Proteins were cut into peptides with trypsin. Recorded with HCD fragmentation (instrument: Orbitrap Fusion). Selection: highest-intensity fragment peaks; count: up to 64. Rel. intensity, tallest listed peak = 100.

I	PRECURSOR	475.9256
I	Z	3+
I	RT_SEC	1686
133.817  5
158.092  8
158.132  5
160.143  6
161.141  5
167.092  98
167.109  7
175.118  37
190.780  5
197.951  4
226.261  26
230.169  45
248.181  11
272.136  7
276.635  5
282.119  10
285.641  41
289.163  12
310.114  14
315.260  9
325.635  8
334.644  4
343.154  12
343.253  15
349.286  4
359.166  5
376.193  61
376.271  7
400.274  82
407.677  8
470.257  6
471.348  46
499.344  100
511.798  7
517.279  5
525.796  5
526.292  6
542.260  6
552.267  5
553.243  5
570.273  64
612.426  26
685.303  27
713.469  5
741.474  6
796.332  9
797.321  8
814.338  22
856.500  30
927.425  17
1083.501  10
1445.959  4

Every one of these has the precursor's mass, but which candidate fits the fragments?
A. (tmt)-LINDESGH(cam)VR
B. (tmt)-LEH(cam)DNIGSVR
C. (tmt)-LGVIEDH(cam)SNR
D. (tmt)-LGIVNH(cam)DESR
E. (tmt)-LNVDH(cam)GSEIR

Answer: C

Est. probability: 0.90
Peak assignments: 158.092 y1-NH3, 175.118 y1, 230.169 whole tag, 272.136 y2-NH3, 276.635 y4-H2O²⁺, 282.119 int. H(cam)S, 285.641 y4²⁺, 289.163 y2, 310.114 int. DH(cam), 315.260 a1, 334.644 y5-NH3²⁺, 343.154 y5²⁺, 343.253 b1, 359.166 y3-NH3, 376.193 y3, 400.274 b2, 407.677 y6²⁺, 470.257 precursor-NH3³⁺, 471.348 a3, 499.344 b3, 525.796 b7²⁺, 542.260 y9²⁺, 552.267 y4-H2O, 553.243 y4-NH3, 570.273 y4, 612.426 b4, 685.303 y5, 713.469 a5, 741.474 b5, 796.332 y6-H2O, 797.321 y6-NH3, 814.338 y6, 856.500 b6, 927.425 y7, 1083.501 y9